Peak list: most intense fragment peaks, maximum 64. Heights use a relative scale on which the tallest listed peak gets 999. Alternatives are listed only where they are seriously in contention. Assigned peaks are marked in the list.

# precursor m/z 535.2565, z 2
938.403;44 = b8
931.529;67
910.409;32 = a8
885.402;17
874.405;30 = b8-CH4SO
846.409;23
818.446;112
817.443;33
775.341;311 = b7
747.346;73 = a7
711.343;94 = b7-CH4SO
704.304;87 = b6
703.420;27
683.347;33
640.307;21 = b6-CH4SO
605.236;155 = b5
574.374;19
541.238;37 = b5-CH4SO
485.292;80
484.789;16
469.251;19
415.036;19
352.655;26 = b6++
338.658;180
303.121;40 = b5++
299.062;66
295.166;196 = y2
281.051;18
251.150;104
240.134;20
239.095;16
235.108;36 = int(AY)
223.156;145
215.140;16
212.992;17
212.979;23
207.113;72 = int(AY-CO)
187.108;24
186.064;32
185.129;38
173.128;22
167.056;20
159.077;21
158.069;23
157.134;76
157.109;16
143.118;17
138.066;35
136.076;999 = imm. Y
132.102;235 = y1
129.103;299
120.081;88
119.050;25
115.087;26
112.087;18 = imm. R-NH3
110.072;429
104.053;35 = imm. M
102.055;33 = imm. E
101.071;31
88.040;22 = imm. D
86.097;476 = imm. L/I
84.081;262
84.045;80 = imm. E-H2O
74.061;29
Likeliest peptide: REGM[Oxidation]DVAYL
Probability correct: 95%
Could also be: none
PTMs: oxidation on M4 | Mass error: +7.0 ppm | Intensity explained: 55% | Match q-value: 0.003

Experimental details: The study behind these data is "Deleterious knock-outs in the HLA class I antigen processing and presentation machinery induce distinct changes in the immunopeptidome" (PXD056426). The sample originates from Homo sapiens. No protease was added before measurement. For these measurements the instrument was Q Exactive HF and fragmentation was done by HCD.